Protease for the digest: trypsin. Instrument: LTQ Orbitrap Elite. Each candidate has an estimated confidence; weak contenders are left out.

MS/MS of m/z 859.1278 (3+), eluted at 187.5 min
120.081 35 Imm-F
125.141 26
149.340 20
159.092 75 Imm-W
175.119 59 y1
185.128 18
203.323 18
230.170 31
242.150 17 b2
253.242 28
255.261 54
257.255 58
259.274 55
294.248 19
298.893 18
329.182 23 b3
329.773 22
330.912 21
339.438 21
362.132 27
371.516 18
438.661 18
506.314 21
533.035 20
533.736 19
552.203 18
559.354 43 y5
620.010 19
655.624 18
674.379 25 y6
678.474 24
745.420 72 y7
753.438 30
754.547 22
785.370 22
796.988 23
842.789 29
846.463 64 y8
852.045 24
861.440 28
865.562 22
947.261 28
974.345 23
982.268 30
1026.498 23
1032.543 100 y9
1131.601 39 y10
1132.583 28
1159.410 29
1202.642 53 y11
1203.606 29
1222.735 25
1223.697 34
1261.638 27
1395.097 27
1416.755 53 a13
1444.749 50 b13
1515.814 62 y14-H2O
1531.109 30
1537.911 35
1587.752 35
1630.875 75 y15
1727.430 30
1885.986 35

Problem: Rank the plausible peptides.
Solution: LQSFSEPRPAFLAVWTADTVALR
Match confidence: confident

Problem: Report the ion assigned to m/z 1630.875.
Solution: m/z 1630.875 is due to y15, that is, the last 15 residues (PAFLAVWTADTVALR), charge 1+.

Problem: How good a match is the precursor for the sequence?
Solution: Against the calculated m/z of 859.1271, the error is +0.8 ppm.

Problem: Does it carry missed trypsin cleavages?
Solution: No, none.

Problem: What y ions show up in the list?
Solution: y1, y5, y6, y7, y8, y9, y10, y11 and y15.